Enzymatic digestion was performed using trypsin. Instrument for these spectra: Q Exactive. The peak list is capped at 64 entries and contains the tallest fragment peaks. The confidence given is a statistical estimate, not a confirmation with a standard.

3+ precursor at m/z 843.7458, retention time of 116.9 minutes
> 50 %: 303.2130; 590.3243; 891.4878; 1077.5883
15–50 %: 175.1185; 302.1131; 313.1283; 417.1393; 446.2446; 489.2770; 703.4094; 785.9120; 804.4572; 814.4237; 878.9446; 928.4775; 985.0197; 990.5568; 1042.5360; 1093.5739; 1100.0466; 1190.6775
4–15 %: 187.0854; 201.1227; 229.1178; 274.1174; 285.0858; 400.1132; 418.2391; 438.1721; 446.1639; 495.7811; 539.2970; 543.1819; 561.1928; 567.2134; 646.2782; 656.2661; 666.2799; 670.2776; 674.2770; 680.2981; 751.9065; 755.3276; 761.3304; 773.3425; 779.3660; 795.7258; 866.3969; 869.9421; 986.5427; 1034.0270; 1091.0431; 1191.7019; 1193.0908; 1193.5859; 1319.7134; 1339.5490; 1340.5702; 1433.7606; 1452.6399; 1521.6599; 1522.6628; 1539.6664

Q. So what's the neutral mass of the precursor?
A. In daltons, 2528.216, from (m/z − 1.00728) × 3.

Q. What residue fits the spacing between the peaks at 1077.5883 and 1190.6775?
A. Observed difference: 113.0892. Matching residue: leucine or isoleucine (L/I). Residue mass: 113.0841.

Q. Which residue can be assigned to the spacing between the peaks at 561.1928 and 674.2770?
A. The residue matching the gap of 113.0842 is leucine or isoleucine (L/I), residue mass 113.0841.

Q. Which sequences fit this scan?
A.
* GSWDDLVEGHNELSVSTLTADKR 99%

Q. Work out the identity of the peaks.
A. y1 (175.12) | LS internal (201.12) | DL internal (229.12) | SW internal (274.12) | WD internal (302.11) | y2 (303.21) | b3-H2O (313.13) | WDD internal (417.14) | y3 (418.24) | EGHN internal (438.17) | b4 (446.16) | y8^2 (446.24) | y4 (489.28) | y9^2 (495.78) | y10^2 (539.30) | b5-H2O (543.18) | b5 (561.19) | y5 (590.32) | a6 (646.28) | b6-H2O (656.27) | b12^2 (670.28) | b6 (674.28) | y6 (703.41) | b7-H2O (755.33) | b14-H2O^2 (761.33) | b7 (773.34) | y14^2 (785.91) | y21^3 (795.73) | y7 (804.46) | y15^2 (814.42) | y16-H2O^2 (869.94) | y16^2 (878.94) | y8 (891.49) | y17^2 (928.48) | y18^2 (985.02) | y9 (990.56) | y19-NH3^2 (1034.03) | y19^2 (1042.54) | y10 (1077.59) | y20-H2O^2 (1091.04) | y20^2 (1100.05) | y11 (1190.68) | y21^2 (1193.09) | y21^2 iso1 (1193.59) | y12 (1319.71) | b12 (1339.55) | y13 (1433.76) | b13 (1452.64) | b14-H2O (1521.66) | b14-H2O iso1 (1522.66) | b14 (1539.67)